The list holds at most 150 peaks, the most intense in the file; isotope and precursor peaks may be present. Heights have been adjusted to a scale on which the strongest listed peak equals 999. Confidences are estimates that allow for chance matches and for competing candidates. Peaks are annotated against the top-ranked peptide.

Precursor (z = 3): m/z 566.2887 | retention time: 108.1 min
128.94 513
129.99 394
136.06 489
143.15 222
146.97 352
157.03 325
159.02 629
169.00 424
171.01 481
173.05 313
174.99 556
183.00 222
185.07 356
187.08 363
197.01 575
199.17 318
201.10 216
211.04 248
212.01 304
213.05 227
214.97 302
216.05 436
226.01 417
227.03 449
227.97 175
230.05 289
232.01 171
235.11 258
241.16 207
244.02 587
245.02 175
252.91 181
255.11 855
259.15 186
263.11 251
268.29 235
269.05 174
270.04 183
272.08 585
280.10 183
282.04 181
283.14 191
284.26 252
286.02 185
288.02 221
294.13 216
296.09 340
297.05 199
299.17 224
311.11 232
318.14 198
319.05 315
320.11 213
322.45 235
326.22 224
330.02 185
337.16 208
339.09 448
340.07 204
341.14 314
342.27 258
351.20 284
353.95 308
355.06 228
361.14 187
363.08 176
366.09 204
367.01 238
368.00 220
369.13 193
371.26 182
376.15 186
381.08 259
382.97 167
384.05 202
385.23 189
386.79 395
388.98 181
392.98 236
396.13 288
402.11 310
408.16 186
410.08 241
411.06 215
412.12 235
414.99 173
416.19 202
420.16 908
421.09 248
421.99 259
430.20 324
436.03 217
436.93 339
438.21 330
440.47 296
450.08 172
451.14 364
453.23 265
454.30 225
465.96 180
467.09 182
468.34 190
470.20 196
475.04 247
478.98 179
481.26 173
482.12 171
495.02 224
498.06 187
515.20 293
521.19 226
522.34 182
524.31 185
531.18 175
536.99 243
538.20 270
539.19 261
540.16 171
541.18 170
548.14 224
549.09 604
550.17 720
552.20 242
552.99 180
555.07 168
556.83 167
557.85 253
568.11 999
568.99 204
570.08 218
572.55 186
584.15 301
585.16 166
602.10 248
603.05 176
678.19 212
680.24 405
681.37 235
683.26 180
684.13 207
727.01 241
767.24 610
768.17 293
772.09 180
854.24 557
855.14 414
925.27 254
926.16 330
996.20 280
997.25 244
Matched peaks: y1 +R at 174.99, y2 +G at 232.01, y3 +S at 319.05, y4 +T at 420.16, y6 +LF at 680.24, y7 +S at 767.24, y8 +S at 854.24, y9 +A at 925.27, y11++ +VA at 548.14, b2 +NE at 244.02, b4 +TG at 402.11, b5 +L at 515.20, b6 +S at 602.10, b8++ +VA at 386.79, y1-H2O at 157.03, b2-H2O at 226.01, b5-NH3 at 498.06, b7-H2O at 683.26, a2 at 216.05, b4-H2O or y7++ at 384.05, y4 isotope at 421.09, y6 isotope at 681.37, y7 isotope at 768.17
Candidate: NETGLSVAASSLFTSGR
How sure: confident
Calculated mass: 1695.8428 Da | Intensity explained: 20% | Bond coverage: 12 of 16 | Protein's organism: Homo sapiens | Measured neutral mass: 1695.844 Da | Order taken from the database: N1-E2, T3-G4, V7-A8, L12-F13

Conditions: Source organism: Homo sapiens. Conditions of this sample: run type: fraction series; material: subcutaneous adipose tissue; fraction: gel slice 1. Digestion: trypsin. The mass spectrometer used for acquisition was Orbitrap Fusion Lumos. Fragment m/z values are accurate only to about 0.5.